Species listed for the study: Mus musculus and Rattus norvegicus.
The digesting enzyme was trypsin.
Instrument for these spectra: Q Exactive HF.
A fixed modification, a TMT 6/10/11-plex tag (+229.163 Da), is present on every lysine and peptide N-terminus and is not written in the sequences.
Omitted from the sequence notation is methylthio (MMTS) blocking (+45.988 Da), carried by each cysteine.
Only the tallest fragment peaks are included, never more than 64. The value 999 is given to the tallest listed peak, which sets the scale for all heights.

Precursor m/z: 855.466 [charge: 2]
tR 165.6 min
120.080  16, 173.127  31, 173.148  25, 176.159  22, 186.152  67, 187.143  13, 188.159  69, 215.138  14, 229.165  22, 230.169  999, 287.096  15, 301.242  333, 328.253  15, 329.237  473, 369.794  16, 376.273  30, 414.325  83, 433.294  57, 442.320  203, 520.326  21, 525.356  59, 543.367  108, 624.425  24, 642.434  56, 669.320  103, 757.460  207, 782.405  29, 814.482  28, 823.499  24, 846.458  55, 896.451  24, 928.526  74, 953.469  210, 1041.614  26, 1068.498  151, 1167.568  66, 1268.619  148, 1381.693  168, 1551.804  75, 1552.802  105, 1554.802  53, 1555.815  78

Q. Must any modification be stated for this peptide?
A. The answer is no.

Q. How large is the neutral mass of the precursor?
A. Using (m/z − 1.00728) × 2, the mass is 1708.917 Da.

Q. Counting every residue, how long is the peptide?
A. It has 12 residues.

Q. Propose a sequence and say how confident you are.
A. VITVDGNICSGK
How sure: 99%

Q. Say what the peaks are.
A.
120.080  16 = none, 173.127  31 = none, 173.148  25 = none, 176.159  22 = none, 186.152  67 = none, 187.143  13 = internal IT-CO, 188.159  69 = none, 215.138  14 = internal IT, 229.165  22 = none, 230.169  999 = intact tag, 287.096  15 = internal DGN, 301.242  333 = a1, 328.253  15 = none, 329.237  473 = b1, 369.794  16 = none, 376.273  30 = y1, 414.325  83 = a2, 433.294  57 = y2, 442.320  203 = b2, 520.326  21 = y3, 525.356  59 = b3-H2O, 543.367  108 = b3, 624.425  24 = b4-H2O, 642.434  56 = b4, 669.320  103 = y4, 757.460  207 = b5, 782.405  29 = y5, 814.482  28 = b6, 823.499  24 = none, 846.458  55 = precursor-H2O^2, 896.451  24 = y6, 928.526  74 = b7, 953.469  210 = y7, 1041.614  26 = b8, 1068.498  151 = y8, 1167.568  66 = y9, 1268.619  148 = y10, 1381.693  168 = y11, 1551.804  75 = none, 1552.802  105 = none, 1554.802  53 = none, 1555.815  78 = none

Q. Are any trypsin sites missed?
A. It has none.

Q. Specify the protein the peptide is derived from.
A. NADH dehydrogenase [ubiquinone] 1 alpha subcomplex subunit 10, mitochondrial (Ndufa10, Q99LC3, Mus musculus), residues 59 to 70; the same sequence is also encoded elsewhere (other genes: 2).

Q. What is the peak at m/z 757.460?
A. The peak at m/z 757.460 is the ion b5, which here means the first 5 residues (VITVD), charge 1+.